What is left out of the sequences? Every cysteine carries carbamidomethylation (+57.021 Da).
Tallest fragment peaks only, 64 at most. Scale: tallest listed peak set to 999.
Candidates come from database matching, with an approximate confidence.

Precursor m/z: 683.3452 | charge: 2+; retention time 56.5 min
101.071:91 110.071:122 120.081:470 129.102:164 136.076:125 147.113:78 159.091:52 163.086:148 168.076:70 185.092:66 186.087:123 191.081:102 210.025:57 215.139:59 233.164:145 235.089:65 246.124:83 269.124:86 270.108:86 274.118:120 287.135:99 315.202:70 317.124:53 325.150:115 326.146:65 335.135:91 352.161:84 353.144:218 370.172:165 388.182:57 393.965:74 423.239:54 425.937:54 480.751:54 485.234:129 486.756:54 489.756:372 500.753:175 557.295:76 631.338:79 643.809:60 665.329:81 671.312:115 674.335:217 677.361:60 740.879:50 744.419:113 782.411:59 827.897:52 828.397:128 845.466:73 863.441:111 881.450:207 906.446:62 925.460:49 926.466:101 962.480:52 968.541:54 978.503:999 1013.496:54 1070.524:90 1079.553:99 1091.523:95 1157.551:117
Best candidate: QGTTPPIWHLTD
Estimated confidence: confident
Modified residues: none
Molecular formula: C62H92N16O19
Precursor error: +2.5 ppm
Backbone bonds with an ion: 7 of 11
Source protein: Double-stranded RNA-specific adenosine deaminase (ADAR, P55265)
Residues: 346-357
Specificity: one end was not made by the enzyme
Identified fragments: y2 +TD = 235.089, y5 +WHL = 671.312, y8 +PPI = 978.503, y8(2+) = 489.756, y9 +T = 1079.553, b2 +QG = 186.087, b3 +T = 287.135, b4 +T = 388.182, b5 +P = 485.234, b8 +PIW = 881.450, y8-H2O(2+) = 480.751, b2-H2O = 168.076, b3-H2O = 269.124, b3-NH3 = 270.108, b4-H2O = 370.172, b7-H2O = 677.361, b8-H2O = 863.441, b9-H2O(2+) = 500.753, b10-H2O(2+) = 557.295, a1 = 101.071, prec-H2O(2+) = 674.335, int(LT) = 215.139, int(PPIWH) = 631.338, int(PPIWHL) = 744.419, imm H = 110.071, imm W = 159.091

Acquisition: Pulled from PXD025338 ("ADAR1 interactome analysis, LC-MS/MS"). Source organism: Homo sapiens. Experimental condition: strain: HEK-293T; material: cells. The protein sample was treated with trypsin for digestion. MS/MS on Q Exactive, fragmentation by HCD.